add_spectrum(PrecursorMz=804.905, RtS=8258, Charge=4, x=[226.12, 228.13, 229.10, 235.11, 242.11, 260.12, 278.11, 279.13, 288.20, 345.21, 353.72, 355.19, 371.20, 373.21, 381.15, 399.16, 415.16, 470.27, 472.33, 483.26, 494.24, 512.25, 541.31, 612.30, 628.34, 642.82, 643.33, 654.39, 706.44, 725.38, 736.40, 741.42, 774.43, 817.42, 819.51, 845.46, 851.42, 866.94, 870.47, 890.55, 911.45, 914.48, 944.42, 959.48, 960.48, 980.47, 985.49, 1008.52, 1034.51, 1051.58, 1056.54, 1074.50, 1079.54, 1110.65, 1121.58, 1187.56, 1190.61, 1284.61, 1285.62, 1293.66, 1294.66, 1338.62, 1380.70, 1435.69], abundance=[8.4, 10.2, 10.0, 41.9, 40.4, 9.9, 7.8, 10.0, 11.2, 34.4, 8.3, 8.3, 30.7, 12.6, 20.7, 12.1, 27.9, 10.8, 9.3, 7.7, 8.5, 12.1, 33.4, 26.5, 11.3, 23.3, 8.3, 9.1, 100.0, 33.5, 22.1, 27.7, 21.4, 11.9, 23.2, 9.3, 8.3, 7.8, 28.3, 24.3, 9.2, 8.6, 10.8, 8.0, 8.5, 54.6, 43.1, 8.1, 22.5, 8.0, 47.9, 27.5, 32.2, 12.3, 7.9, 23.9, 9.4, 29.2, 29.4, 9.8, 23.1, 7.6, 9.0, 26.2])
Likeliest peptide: SPQGLELPLPNRDSEVLSPMADESLAVSHK [very likely, 90%]
Modified residues: none; Theoretical neutral mass: 3215.6132 Da; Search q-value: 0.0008; Taxon: Mus musculus; Neutral mass: 3215.591 Da; Residues whose order the peaks leave open: S1-L5, P8-E15, L17-S18, S28-K30
Explained peaks: 371.20: y3+, 415.16: int(PMAD), 470.27: y4+, 483.26: b5+, 541.31: y5+, 612.30: b6+, 642.82: y12++, 654.39: y6+, 725.38: b7+, 741.42: y7+, 817.42: b15++, 866.94: b16++, 870.47: y8+, 914.48: b17-H2O++, 985.49: y9+, 1056.54: y10+, 1187.56: y11+, 1284.61: y12+, 1285.62: y12+ iso1, 1294.66: y24-NH3++

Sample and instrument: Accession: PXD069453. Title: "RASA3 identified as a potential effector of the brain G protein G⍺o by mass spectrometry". Taxonomy: Mus musculus. Experimental condition: material: whole brain lysate immunoprecipitate; treatment: anti-Gαo IP, GTPγS; dose: 100 µM nucleotide; extract: gel plug in-gel tryptic digest. Proteins were digested with trypsin. Instrument used: Q Exactive Plus. Fragmentation used: HCD.